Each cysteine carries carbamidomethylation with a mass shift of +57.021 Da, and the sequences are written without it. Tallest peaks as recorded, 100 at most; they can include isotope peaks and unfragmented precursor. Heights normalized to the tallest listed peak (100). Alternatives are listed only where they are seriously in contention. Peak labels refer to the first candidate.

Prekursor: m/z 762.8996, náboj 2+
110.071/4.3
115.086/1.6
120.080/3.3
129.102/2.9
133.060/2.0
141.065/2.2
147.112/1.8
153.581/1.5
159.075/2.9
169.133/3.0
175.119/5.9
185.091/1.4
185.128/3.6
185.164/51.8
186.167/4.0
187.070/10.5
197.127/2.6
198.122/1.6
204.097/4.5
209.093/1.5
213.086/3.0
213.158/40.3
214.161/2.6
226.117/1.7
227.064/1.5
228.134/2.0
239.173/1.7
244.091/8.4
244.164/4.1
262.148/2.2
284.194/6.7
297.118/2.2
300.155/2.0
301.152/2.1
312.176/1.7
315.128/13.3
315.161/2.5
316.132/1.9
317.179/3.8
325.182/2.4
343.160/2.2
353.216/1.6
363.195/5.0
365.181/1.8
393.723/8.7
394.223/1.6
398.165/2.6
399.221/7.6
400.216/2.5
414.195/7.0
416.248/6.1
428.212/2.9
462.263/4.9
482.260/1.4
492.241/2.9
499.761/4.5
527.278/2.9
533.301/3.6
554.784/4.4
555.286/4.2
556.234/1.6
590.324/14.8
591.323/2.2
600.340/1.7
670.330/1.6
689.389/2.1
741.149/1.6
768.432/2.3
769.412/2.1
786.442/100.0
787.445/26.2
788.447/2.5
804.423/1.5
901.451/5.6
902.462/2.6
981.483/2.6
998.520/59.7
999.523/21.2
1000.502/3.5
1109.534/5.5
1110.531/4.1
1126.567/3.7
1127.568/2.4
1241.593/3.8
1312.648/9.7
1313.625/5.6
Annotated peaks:
175.119: y1 +R
262.148: y2 +S
363.195: y3 +T
462.263: y4 +V
533.301: y5 +A
590.324: y6 +G
689.389: y7 +V
786.442: y8 +P
393.723: y8 2+
998.520: y10 +PD
499.761: y10 2+
1126.567: y11 +Q
1241.593: y12 +D
1312.648: y13 +A
213.158: b2 +VI
284.194: b3 +A
399.221: b4 +D
527.278: b5 +Q
768.432: y8-H2O
769.412: y8-NH3
981.483: y10-NH3
554.784: y11-H2O 2+
185.164: a2
159.075: internal AD-CO
169.133: internal PV-CO
185.091: internal PD-CO
185.128: internal IA
187.070: internal AD
197.127: internal PV
198.122: internal QP-CO
213.086: internal PD
226.117: internal QP
228.134: internal VGA
244.091: internal DQ
300.155: internal IAD
315.128: internal ADQ
325.182: internal PVGA
428.212: internal IADQ
186.167: a2 isotope
214.161: b2 isotope
316.132: internal ADQ isotope
394.223: y8 2+ isotope
555.286: y11-H2O 2+ isotope
591.323: y6 isotope
787.445: y8 isotope
788.447: y8 2nd isotope
999.523: y10 isotope
1127.568: y11 isotope
Assignment: VIADQPDPVGAVTSR (almost certain)
Modifications: none
Molecular formula: C65H109N19O23
Precursor mass error: -6.4 ppm
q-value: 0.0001
Measured neutral mass: 1523.785 Da

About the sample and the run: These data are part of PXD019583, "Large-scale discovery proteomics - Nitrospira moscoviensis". Sample source (organism): Nitrospira moscoviensis. Conditions of this sample: run type: fraction series; strain: M-1; genome: NZ_CP011801.1; material: cells; medium: NOB mineral salts medium with nitrite; setting: membrane bioreactor, steady state; extract: soluble protein fraction, high pH reversed-phase fractionated; fraction: high pH fraction 4. The proteins had been digested by trypsin. The data come from Q Exactive.